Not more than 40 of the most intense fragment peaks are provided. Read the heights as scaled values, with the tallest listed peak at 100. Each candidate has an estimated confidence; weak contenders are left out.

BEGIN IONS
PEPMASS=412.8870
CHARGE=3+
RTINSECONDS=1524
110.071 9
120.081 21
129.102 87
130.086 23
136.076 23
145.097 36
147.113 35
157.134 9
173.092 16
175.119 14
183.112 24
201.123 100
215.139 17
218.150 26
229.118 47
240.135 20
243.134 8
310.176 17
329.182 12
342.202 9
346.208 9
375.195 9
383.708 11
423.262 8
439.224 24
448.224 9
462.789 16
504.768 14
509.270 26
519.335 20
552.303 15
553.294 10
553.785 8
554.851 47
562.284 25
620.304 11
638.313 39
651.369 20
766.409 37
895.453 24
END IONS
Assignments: 147.113 [y1], 218.150 [y2], 346.208 [y3], 509.270 [y4], 638.313 [y5], 766.409 [y6], 383.708 [y6++], 895.453 [y7], 448.224 [y7++], 504.768 [y8++], 562.284 [y9++], 229.118 [b2], 342.202 [b3], 129.102 [y1-H2O], 130.086 [y1-NH3], 329.182 [y3-NH3], 620.304 [y5-H2O], 375.195 [y6-NH3++], 439.224 [y7-H2O++], 201.123 [a2], 215.139 [int(LE-CO)], 243.134 [int(LE)], 136.076 [immonium Y]
Matches: {"LDLEKEYQAK": 0.99}
Neutral mass: 1235.639 Da
Order not shown by the fragments: none

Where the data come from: Recorded for this sample: run type: standard. Fragmentation: HCD. The peptides are synthetic standards.